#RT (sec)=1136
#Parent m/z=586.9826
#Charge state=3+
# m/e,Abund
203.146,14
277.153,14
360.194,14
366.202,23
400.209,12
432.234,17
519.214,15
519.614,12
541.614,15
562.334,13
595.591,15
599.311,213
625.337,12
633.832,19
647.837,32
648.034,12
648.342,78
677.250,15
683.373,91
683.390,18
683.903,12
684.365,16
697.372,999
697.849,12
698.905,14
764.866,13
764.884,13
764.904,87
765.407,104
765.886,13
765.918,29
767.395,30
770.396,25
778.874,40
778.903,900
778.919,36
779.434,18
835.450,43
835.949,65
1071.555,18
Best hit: KGHYAERVGAGAPVYLA [90%]
Modifications: none | Precursor mass error: +2.7 ppm | Intensity explained: 74% | Cleavages seen: 5 of 16 | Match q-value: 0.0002 | Observed mass: 1757.926 Da | Residues whose order the peaks leave open: K1-A12
Identified fragments: int. YL at 277.153 | int. PVY at 360.194 | y3 at 366.202 | b12++ at 599.311 | b13++ at 647.837 | b14++ at 697.372 | b15-NH3++ at 770.396 | b15++ at 778.903 | b16++ at 835.450 | b16++ isotope at 835.949

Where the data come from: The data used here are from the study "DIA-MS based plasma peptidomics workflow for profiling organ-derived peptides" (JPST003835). The biological source of the sample is Mus musculus. Conditions of this sample: material: liver; extract: endogenous peptide extract. The analysis was done without digesting the sample with a protease. Instrument used: timsTOF HT.